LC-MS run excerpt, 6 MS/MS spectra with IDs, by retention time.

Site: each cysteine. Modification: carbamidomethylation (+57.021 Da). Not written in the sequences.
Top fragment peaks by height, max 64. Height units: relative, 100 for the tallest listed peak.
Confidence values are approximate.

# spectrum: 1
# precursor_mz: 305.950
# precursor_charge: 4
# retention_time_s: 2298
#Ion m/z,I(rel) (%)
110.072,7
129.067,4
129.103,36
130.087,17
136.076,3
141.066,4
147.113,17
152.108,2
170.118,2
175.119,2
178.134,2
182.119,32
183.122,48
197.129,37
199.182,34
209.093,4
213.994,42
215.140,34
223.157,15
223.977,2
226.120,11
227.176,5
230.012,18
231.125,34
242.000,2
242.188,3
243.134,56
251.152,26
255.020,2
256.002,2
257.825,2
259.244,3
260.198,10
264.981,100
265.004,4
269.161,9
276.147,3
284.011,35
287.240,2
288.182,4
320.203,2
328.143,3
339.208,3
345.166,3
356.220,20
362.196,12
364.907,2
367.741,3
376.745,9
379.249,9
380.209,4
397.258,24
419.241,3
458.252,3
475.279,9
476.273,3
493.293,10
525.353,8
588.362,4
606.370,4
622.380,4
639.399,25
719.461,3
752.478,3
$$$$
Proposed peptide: LELLINKHIK (99%)
Peaks accounted for:
110.072 immonium H
129.103 y1-H2O
130.087 y1-NH3
147.113 y1
215.140 a2
242.188 y2-H2O
243.134 b2
260.198 y2
320.203 y5++
356.220 b3
376.745 y6++
379.249 y3-H2O
380.209 int NKH
397.258 y3
493.293 int INKH
525.353 y4
639.399 y5
752.478 y6

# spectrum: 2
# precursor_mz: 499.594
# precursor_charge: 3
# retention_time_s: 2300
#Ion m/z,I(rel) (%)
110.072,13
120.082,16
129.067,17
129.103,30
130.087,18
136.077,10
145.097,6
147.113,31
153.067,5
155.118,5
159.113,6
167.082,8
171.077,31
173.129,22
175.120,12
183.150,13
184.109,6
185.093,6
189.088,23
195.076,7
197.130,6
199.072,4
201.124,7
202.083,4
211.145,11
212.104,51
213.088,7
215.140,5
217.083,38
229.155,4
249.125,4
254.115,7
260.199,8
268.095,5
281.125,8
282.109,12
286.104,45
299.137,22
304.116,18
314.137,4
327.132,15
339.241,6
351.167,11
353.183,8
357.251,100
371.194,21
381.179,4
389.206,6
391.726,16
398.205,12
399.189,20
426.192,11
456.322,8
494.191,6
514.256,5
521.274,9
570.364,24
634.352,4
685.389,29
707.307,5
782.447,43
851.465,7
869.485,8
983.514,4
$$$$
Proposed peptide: TDSIPNSPDNVPLK (99%)
Peaks accounted for:
129.103 y1-H2O
130.087 y1-NH3
147.113 y1
167.082 int SP-H2O
173.129 int SI-CO
183.150 int IP-CO
184.109 int PN-CO
185.093 int SP
189.088 a2
197.130 int VP
199.072 b2-H2O
201.124 int SI
202.083 int NS
211.145 int IP
212.104 int PN
213.088 int PD
217.083 b2
260.199 y2
281.125 int PNS-H2O
286.104 b3-H2O
299.137 int PNS
304.116 b3
327.132 int PDN
339.241 y3-H2O
357.251 y3
391.726 y7++
399.189 b4-H2O
456.322 y4
514.256 b5
570.364 y5
685.389 y6
782.447 y7
851.465 y8-H2O
869.485 y8
983.514 y9

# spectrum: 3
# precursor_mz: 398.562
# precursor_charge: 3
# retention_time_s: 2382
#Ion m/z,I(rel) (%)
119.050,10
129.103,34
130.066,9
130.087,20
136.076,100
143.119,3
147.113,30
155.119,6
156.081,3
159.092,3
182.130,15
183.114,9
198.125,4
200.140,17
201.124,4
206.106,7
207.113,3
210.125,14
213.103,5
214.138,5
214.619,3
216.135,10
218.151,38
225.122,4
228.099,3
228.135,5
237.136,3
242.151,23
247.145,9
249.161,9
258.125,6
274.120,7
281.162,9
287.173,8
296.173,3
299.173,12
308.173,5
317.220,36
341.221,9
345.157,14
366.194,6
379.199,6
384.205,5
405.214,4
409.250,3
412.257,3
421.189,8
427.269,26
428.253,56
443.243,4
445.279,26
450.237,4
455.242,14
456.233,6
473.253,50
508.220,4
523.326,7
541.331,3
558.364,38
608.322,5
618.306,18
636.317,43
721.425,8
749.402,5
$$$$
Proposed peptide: KSWAYLQVAK (99%)
Peaks accounted for:
129.103 y1-H2O
130.087 y1-NH3
136.076 immonium Y
147.113 y1
159.092 immonium W
198.125 b2-H2O
200.140 y2-H2O
201.124 y2-NH3
216.135 b2
218.151 y2
228.135 int QV
242.151 int LQ
258.125 int WA
274.120 int SW
299.173 int QVA
317.220 y3
341.221 int LQV
345.157 int SWA
384.205 b3-H2O
405.214 int YLQ
412.257 int LQVA
421.189 int WAY
427.269 y4-H2O
428.253 y4-NH3
445.279 y4
455.242 b4-H2O
473.253 b4
508.220 int SWAY
558.364 y5
608.322 a5
618.306 b5-H2O
636.317 b5
721.425 y6
749.402 b6

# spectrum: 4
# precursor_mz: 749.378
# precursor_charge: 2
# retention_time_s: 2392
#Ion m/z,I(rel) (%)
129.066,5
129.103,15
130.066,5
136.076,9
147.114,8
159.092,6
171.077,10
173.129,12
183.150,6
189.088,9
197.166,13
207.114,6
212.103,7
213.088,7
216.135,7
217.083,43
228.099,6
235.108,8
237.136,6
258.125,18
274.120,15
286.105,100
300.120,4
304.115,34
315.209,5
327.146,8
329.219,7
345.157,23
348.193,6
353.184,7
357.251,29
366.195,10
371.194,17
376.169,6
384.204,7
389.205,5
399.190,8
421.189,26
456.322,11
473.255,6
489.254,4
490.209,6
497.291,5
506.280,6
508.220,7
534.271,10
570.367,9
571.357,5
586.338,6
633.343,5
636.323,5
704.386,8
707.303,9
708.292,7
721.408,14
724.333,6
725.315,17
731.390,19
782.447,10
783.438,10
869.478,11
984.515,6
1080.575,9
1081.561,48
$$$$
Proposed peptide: TDSIPN(+0.98)SPDNVPLK (99%)
Peaks accounted for:
129.103 y1-H2O
147.114 y1
189.088 a2
213.088 int PN(+0.98)
217.083 b2
286.105 b3-H2O
300.120 int PN(+0.98)S
304.115 b3
357.251 y3
399.190 b4-H2O
456.322 y4
570.367 y5
782.447 y7
869.478 y8
984.515 y9
1081.561 y10

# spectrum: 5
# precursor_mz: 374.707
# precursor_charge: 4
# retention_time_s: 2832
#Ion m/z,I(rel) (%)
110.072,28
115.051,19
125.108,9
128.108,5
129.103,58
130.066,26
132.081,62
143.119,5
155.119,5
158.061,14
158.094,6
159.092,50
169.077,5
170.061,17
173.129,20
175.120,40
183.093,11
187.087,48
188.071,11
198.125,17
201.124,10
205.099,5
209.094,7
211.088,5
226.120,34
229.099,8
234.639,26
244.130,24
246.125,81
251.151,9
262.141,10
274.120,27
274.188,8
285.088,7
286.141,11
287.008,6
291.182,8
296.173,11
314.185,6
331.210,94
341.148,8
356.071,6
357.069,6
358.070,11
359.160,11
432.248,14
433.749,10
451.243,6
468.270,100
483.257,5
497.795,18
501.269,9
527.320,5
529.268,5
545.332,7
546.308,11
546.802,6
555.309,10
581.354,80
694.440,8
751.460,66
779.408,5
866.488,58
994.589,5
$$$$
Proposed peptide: LSWN(+0.98)KDGILHGVR (99%)
Peaks accounted for:
110.072 immonium H
158.094 y1-NH3
159.092 immonium W
173.129 a2
175.120 y1
201.124 b2
234.639 y4++
244.130 int N(+0.98)K
246.125 int SW-CO
251.151 int LH
274.120 int SW
274.188 y2
286.141 int DGI
291.182 y5++
314.185 y3-NH3
331.210 y3
359.160 int N(+0.98)KD
433.749 y8++
451.243 y4-NH3
468.270 y4
497.795 y9++
546.308 y10-H2O++
555.309 y10++
581.354 y5
694.440 y6
751.460 y7
866.488 y8
994.589 y9

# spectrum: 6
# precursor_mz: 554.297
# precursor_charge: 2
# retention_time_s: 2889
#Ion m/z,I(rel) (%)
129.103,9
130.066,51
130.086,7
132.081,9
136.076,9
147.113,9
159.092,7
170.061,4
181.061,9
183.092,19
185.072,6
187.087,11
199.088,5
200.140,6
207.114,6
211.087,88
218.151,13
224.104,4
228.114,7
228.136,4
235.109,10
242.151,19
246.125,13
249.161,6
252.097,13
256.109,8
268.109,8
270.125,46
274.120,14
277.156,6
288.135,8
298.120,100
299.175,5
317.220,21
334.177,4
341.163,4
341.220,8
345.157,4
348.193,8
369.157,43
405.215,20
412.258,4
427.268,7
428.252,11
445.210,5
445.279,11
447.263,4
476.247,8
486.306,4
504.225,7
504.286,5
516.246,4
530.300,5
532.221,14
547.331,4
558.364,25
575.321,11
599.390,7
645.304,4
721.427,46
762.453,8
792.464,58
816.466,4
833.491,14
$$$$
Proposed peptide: (+42.01)-SWAYLQVAK (99%)
Peaks accounted for:
129.103 y1-H2O
130.086 y1-NH3
136.076 immonium Y
147.113 y1
159.092 immonium W
200.140 y2-H2O
207.114 int AY-CO
218.151 y2
228.136 int QV
235.109 int AY
242.151 int LQ
249.161 int YL-CO
277.156 int YL
288.135 a2
298.120 b2-H2O
299.175 int QVA
317.220 y3
341.220 int LQV
348.193 int AYL
369.157 b3-H2O
405.215 int YLQ
412.258 int LQVA
427.268 y4-H2O
428.252 y4-NH3
445.279 y4
504.286 int YLQV
532.221 b4-H2O
558.364 y5
645.304 b5-H2O
721.427 y6
792.464 y7

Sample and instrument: Sample from Homo sapiens. Proteins were digested with trypsin. Fragmentation | HCD.